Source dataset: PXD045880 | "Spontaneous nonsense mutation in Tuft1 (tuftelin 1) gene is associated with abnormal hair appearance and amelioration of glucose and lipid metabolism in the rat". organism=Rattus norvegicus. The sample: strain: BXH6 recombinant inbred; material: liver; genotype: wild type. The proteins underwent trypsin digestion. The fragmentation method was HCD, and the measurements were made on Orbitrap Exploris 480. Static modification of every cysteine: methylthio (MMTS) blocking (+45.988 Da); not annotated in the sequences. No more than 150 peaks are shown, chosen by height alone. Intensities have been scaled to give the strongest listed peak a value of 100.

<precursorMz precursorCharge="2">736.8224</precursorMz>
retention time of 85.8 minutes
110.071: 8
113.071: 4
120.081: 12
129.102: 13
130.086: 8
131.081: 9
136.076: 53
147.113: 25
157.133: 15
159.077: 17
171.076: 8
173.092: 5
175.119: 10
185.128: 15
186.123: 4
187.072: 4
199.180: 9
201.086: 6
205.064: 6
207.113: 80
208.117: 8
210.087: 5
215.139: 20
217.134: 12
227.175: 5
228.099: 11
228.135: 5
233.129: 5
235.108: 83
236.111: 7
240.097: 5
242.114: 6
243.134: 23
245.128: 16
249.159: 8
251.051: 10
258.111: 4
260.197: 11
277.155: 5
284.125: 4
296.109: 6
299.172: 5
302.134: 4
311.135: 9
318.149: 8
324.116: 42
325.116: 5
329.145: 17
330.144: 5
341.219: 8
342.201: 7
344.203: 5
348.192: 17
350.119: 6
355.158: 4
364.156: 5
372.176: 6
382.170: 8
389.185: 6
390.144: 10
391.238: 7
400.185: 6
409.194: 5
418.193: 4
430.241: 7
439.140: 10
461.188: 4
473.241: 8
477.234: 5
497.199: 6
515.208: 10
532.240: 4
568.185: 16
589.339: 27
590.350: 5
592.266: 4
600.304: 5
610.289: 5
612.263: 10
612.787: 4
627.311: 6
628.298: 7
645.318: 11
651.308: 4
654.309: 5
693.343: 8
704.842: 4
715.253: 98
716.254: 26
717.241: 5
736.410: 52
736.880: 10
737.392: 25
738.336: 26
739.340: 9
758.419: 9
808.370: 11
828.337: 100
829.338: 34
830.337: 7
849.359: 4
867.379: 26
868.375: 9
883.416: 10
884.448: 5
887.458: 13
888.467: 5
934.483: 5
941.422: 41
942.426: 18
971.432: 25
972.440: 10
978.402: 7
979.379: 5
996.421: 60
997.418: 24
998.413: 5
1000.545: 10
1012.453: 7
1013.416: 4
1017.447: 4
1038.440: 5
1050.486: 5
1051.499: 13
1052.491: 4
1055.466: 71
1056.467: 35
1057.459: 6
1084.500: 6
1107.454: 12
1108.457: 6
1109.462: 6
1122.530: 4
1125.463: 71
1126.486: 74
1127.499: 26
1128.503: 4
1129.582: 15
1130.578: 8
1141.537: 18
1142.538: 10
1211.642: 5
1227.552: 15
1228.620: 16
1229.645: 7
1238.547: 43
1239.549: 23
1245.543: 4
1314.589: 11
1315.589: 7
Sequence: ASSTANLIFEDCR
Estimated probability: 0.90
Runners-up: -
Modifications: only the fixed ones
Error: -9.0 ppm
Intensity explained: 32%
Cleavages seen: 10 of 12
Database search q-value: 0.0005
Source protein: Short-chain specific acyl-CoA dehydrogenase, mitochondrial (Acads, P15651)
Residues: 235-247
Observed mass: 1471.630 Da
Order not fixed by the main ion series: A1-S2, T4-A5
Fragment assignments: {"828.337": "y6+", "715.253": "y5+", "1055.466": "y8+", "324.116": "y2+", "941.422": "y7+", "1056.467": "y8+ 13C", "829.338": "y6+ 13C", "716.254": "y5+ 13C", "942.426": "y7+ 13C", "329.145": "b4-H2O+", "159.077": "b2+", "568.185": "y4+", "1227.552": "y10+", "887.458": "b9-H2O+", "120.081": "imm(F)", "228.099": "b3-H2O+", "645.318": "b7+", "1314.589": "y11+", "515.208": "b6-NH3+", "175.119": "y1+", "439.140": "y3+", "131.081": "a2+", "341.219": "internal NLI", "1315.589": "y11+ 13C", "628.298": "b7-NH3+", "830.337": "y6+ 13C2", "400.185": "b5-H2O+", "627.311": "b7-H2O+", "1038.440": "y8-NH3+", "888.467": "b9-H2O+ 13C", "299.172": "internal ANL", "325.116": "y2+ 13C", "532.240": "b6+", "418.193": "b5+"}